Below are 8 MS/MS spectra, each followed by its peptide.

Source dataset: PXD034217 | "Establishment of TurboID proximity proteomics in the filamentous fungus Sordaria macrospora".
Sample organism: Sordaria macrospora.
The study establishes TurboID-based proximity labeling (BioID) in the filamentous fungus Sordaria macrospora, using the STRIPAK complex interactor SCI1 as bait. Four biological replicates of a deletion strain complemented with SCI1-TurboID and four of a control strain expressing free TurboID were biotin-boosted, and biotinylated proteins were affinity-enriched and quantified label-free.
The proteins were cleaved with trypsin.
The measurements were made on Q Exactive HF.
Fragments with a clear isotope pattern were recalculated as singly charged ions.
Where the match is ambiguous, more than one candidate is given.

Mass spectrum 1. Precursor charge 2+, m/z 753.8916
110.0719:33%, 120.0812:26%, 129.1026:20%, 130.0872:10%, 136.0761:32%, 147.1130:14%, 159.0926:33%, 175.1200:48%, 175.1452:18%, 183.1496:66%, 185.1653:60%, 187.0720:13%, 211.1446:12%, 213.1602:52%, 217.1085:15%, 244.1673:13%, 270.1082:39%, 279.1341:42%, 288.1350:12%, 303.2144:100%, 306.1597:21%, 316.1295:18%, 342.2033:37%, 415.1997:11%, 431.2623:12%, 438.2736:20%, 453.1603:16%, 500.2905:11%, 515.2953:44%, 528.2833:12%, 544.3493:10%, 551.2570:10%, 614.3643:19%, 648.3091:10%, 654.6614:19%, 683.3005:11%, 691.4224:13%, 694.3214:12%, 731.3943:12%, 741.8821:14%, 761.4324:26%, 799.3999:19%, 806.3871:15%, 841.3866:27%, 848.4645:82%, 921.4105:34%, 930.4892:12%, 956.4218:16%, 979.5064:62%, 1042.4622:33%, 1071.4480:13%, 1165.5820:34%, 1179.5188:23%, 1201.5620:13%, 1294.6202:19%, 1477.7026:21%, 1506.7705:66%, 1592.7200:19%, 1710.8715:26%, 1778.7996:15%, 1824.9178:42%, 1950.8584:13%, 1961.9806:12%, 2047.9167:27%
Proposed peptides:
1. IVEWMSFVPDKR [99%]
Backbone bonds with an ion: 9 of 11
Source protein: Biotin carboxylase (SMACR_09567, A0A8S8ZG96)
Residues: 1826-1837
Precursor neutral mass: 1505.769 Da
Order taken from the database: I1-V2, P9-D10
Ion assignments:
120.0812 → immonium F
159.0926 → immonium W
175.1200 → y1
185.1653 → a2
213.1602 → b2
303.2144 → y2
342.2033 → b3
415.1997 → int VEW
500.2905 → a4
515.2953 → y4
528.2833 → b4
614.3643 → y5
761.4324 → y6
848.4645 → y7
979.5064 → y8
1165.5820 → y9
1294.6202 → y10

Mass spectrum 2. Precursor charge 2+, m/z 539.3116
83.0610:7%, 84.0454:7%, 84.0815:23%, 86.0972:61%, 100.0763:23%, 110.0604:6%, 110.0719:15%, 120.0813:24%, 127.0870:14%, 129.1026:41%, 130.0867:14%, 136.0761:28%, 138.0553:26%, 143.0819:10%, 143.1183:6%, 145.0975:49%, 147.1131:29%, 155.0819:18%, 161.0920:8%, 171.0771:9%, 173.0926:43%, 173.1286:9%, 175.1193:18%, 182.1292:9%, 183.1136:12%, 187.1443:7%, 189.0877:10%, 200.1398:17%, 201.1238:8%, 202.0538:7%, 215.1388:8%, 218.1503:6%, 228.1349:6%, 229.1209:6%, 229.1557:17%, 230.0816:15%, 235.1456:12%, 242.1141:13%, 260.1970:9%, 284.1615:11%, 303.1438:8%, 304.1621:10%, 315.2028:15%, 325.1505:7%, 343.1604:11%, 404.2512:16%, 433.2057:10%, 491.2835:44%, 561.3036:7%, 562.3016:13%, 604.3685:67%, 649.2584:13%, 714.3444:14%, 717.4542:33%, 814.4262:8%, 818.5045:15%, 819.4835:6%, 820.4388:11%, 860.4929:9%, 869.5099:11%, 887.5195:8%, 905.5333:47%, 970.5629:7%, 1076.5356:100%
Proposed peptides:
1. ATSTLLSGSLK [99%]
Backbone bonds with an ion: 8 of 10
Precursor neutral mass: 1076.609 Da
Order taken from the database: A1-T2, G8-S9
Ion assignments:
84.0815 → immonium K-NH3
86.0972 → immonium L/I
129.1026 → y1-H2O
130.0867 → y1-NH3
145.0975 → a2
147.1131 → y1
155.0819 → b2-H2O
161.0920 → int TS-CO
171.0771 → int TS-H2O
173.0926 → b2
173.1286 → int LS-CO
183.1136 → int LS-H2O
187.1443 → int TL-CO
189.0877 → int TS
201.1238 → int LS
215.1388 → int TL
242.1141 → b3-H2O
260.1970 → y2
343.1604 → b4-H2O
404.2512 → y4
491.2835 → y5
604.3685 → y6
717.4542 → y7
818.5045 → y8
887.5195 → y9-H2O
905.5333 → y9

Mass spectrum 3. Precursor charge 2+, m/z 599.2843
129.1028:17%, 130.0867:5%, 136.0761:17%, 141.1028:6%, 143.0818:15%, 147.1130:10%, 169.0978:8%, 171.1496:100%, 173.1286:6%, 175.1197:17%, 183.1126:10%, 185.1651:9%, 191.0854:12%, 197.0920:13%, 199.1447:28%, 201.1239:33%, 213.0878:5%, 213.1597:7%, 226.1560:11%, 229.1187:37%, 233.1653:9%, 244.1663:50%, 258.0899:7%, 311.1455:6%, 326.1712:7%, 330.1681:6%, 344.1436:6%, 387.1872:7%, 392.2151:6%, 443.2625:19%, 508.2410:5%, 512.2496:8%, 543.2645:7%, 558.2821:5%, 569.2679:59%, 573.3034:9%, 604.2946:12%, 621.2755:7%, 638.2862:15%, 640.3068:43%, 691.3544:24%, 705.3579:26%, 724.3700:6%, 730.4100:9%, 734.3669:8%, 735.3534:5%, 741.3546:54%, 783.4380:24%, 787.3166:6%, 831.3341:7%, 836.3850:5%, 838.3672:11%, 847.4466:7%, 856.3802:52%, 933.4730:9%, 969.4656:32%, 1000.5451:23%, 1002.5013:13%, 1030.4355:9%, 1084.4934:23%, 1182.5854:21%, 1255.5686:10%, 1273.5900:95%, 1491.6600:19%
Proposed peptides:
1. LDLDTAGSYSR [90%]
Backbone bonds with an ion: 8 of 10
Source protein: CN hydrolase domain-containing protein (SMACR_04139, A0A8S8ZP07)
Residues: 461-471
Precursor neutral mass: 1196.554 Da
Order taken from the database: S8-S10
Ion assignments:
136.0761 → immonium Y
175.1197 → y1
201.1239 → a2
229.1187 → b2
330.1681 → int LDT
344.1436 → int DLD
512.2496 → y4
558.2821 → b5
569.2679 → y5
640.3068 → y6
741.3546 → y7
838.3672 → y8-H2O
856.3802 → y8
969.4656 → y9
1084.4934 → y10

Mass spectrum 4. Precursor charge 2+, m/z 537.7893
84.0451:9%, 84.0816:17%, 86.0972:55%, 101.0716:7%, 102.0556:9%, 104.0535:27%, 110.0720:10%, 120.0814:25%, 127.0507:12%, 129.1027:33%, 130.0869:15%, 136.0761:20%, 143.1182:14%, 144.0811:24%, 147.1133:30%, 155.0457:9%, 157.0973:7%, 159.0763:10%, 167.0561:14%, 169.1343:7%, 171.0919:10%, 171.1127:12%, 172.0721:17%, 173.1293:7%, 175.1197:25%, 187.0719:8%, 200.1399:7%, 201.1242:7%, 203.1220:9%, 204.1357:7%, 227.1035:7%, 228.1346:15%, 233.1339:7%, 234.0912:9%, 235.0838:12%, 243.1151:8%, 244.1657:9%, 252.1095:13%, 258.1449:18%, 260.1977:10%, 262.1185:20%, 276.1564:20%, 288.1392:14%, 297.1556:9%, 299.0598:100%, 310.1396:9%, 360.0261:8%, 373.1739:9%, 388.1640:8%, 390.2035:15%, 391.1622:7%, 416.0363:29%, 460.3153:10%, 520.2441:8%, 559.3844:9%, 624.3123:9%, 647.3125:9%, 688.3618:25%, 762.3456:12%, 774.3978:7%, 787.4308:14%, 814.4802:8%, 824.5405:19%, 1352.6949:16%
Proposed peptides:
1. VGMVGDAQIGK [90%]
Backbone bonds with an ion: 5 of 10
Source protein: Septum-promoting GTP-binding protein 1 (SMACR_07977, A0A8S8ZUL6)
Residues: 130-140
Precursor neutral mass: 1073.564 Da
Order taken from the database: V1-G2, G5-I9
Ion assignments:
84.0451 → immonium Q-NH3
84.0816 → immonium K-NH3
86.0972 → immonium L/I
101.0716 → immonium Q
104.0535 → immonium M
129.1027 → a2
130.0869 → y1-NH3
147.1133 → y1
157.0973 → b2
204.1357 → y2
288.1392 → b3
688.3618 → y7
787.4308 → y8

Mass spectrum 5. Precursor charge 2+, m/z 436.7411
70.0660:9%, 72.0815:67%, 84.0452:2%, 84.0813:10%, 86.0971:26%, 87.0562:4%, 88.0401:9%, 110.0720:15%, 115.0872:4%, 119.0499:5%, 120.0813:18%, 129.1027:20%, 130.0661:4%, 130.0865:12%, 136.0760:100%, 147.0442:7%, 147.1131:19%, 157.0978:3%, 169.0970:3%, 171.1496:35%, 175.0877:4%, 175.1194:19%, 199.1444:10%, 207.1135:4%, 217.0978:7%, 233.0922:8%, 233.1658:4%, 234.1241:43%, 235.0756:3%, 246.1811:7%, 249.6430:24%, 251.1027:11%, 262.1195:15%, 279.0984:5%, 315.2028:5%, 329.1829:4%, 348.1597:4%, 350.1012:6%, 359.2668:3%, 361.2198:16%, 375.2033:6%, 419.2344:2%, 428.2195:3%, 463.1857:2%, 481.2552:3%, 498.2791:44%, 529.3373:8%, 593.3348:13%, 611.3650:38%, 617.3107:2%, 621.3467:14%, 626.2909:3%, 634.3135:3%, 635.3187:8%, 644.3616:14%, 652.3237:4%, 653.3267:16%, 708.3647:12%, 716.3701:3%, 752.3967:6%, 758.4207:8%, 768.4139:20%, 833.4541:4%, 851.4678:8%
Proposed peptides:
1. NFLHSVR [98%]
Backbone bonds with an ion: 4 of 6
Source protein: fumarate hydratase (SMACR_05224, A0A8S8ZTA8)
Residues: 434-440
Precursor neutral mass: 871.468 Da
Order taken from the database: N1-F2, S5-V6
Ion assignments:
72.0815 → immonium V
86.0971 → immonium L/I
87.0562 → a1
110.0720 → immonium H
120.0813 → immonium F
175.1194 → y1
234.1241 → a2
249.6430 → y4(2+)
262.1195 → b2
361.2198 → y3
375.2033 → b3
481.2552 → y4-NH3
498.2791 → y4
611.3650 → y5

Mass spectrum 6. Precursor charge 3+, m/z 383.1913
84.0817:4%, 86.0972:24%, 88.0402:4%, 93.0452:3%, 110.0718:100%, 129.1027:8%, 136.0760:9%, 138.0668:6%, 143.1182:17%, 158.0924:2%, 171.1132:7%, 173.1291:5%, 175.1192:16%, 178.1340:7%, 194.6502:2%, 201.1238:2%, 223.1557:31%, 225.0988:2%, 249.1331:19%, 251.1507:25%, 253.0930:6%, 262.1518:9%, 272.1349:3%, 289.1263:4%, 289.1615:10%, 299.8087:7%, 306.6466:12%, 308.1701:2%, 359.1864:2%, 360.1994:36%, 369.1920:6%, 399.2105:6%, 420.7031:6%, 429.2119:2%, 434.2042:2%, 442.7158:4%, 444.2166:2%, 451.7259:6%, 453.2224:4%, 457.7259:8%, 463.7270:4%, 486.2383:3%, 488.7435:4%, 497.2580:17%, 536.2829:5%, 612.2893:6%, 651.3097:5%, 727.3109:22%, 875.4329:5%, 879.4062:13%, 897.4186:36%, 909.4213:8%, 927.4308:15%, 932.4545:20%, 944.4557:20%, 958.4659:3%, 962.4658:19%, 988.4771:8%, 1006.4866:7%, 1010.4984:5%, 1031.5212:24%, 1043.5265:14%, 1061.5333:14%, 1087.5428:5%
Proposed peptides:
1. HLGLDDHANR [99%]
Backbone bonds with an ion: 9 of 9
Source protein: Isocitrate dehydrogenase [NAD] subunit 1, mitochondrial (SMACR_01458, A0A8S8ZN47)
Residues: 336-345
Precursor neutral mass: 1146.552 Da
Order taken from the database: none
Ion assignments:
86.0972 → immonium L/I
88.0402 → immonium D
110.0718 → immonium H
143.1182 → int LG-CO
158.0924 → y1-NH3
171.1132 → int LG
175.1192 → y1
223.1557 → a2
225.0988 → int DH-CO
249.1331 → y4(2+)
251.1507 → b2
253.0930 → int DH
272.1349 → y2-NH3
289.1615 → y2
299.8087 → y8(3+)
306.6466 → y5(2+)
308.1701 → b3
360.1994 → y3
420.7031 → y7(2+)
497.2580 → y4
536.2829 → b5
612.2893 → y5
651.3097 → b6
727.3109 → y6
879.4062 → y8-H2O
897.4186 → y8
1010.4984 → y9

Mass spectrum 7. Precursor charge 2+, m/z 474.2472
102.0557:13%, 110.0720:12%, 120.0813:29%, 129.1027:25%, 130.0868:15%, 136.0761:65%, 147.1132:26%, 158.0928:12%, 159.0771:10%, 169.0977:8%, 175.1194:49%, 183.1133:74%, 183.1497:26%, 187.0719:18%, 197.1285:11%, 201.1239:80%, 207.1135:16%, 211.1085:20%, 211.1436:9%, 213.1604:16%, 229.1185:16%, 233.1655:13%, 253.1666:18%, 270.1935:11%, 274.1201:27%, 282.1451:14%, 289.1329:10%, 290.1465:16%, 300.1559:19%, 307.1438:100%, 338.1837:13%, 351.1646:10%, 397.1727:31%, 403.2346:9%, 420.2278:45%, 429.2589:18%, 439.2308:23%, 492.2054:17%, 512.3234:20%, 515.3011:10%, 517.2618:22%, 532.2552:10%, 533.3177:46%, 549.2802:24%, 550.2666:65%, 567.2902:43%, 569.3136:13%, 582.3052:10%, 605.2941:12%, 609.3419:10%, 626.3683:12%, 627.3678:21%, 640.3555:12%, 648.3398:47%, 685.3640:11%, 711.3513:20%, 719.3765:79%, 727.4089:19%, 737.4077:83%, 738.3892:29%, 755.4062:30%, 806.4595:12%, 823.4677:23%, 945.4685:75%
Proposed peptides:
1. EVADLIC(+57.02)K [99%]
Backbone bonds with an ion: 6 of 7
Source protein: Uncharacterized protein (SMACR_08935, A0A8S8ZPW9)
Residues: 527-534
Precursor neutral mass: 946.480 Da
Order taken from the database: E1-V2
Ion assignments:
102.0557 → a1
129.1027 → y1-H2O
130.0868 → y1-NH3
147.1132 → y1
201.1239 → a2
211.1085 → b2-H2O
229.1185 → b2
282.1451 → b3-H2O
289.1329 → y2-H2O
300.1559 → b3
307.1438 → y2
397.1727 → b4-H2O
420.2278 → y3
515.3011 → y4-H2O
533.3177 → y4
648.3398 → y5
719.3765 → y6

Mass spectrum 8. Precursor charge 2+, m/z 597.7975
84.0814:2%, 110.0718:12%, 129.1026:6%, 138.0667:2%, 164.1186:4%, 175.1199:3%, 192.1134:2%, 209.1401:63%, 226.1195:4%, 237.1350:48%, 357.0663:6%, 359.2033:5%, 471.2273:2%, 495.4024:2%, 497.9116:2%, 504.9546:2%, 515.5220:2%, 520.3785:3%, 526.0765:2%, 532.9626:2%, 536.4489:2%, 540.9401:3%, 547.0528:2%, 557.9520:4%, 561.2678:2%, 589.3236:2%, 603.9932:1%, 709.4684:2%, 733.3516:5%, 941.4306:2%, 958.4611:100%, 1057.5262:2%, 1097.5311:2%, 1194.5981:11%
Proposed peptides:
1. HVPQTSGEPSR [99%]
Backbone bonds with an ion: 5 of 10
Source protein: Amine oxidase (SMACR_00731, A0A8S9A3S4)
Residues: 569-579
Precursor neutral mass: 1193.580 Da
Order taken from the database: P3-Q4, T5-E8, P9-S10
Ion assignments:
110.0718 → immonium H
175.1199 → y1
209.1401 → a2
226.1195 → int PQ
237.1350 → b2
359.2033 → y3
471.2273 → y4-NH3
733.3516 → y7
941.4306 → y9-NH3
958.4611 → y9
1057.5262 → y10